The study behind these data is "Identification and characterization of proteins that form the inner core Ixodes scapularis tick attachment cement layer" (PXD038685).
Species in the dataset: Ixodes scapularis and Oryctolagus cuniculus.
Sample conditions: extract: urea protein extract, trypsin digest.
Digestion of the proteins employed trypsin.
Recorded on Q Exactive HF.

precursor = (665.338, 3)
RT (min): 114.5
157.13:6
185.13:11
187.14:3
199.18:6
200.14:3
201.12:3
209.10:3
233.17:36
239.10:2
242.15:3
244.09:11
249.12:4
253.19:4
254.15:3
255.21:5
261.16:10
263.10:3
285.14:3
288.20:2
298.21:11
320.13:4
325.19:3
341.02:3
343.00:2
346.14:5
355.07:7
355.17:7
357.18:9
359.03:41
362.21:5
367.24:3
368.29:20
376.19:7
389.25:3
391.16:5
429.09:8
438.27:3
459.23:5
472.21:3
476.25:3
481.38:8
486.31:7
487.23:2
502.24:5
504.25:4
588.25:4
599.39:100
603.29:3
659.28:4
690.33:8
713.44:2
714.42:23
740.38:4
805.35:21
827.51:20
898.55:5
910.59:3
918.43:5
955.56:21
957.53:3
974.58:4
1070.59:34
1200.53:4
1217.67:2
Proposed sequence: LALLSAYENTLDSTFHAQ 90%
Observed mass: 1992.992 Da
Labelled peaks:
| m/z | ion |
|---|---|
| 157.13 | a2 |
| 185.13 | b2 |
| 298.21 | b3 |
| 355.17 | y3 |
| 502.24 | y4 |
| 603.29 | y5 |
| 690.33 | y6 |
| 714.42 | b7-H2O |
| 805.35 | y7 |
| 918.43 | y8 |